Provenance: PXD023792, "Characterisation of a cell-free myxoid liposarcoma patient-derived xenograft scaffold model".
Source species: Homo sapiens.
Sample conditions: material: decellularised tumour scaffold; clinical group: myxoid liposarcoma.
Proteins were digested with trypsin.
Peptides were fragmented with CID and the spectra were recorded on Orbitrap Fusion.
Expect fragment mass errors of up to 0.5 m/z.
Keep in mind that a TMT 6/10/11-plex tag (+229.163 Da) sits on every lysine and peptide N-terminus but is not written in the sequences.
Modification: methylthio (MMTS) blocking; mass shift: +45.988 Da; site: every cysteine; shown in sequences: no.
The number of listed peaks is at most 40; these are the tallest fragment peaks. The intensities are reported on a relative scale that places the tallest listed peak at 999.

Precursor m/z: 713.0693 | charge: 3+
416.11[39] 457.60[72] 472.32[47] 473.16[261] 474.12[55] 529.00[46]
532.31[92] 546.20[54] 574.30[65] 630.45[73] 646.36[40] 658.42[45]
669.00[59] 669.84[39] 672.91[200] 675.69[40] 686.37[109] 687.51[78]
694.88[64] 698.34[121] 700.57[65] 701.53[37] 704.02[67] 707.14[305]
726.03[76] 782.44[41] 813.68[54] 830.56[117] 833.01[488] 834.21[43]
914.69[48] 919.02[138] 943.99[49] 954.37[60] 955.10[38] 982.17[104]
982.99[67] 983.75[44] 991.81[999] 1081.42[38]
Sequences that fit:
- AGDTLSGTCLLIANKR (firm)
Chemical formula: C85[13C]8H163N23[15N]2O27S2; Calculated mass: 2136.1801 Da; Error: +2.8 ppm; Share of listed intensity explained: 42%; Cleavages seen: 10 of 15; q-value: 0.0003; From protein: Histone-arginine methyltransferase CARM1 (CARM1, Q86X55); Position in protein: 430-445; Taxon: Homo sapiens; Measured neutral mass: 2136.186 Da
Peak annotations:
y6^2	472.32
b3	473.16
b3 isotope	474.12
y2	532.31
b4	574.30
y3	646.36
prec-H2O^3	707.14
y11^2	726.03
y12^2	782.44
y5	830.56
y13^2	833.01
y15^2	919.02
b15^2	982.17
b9	1081.42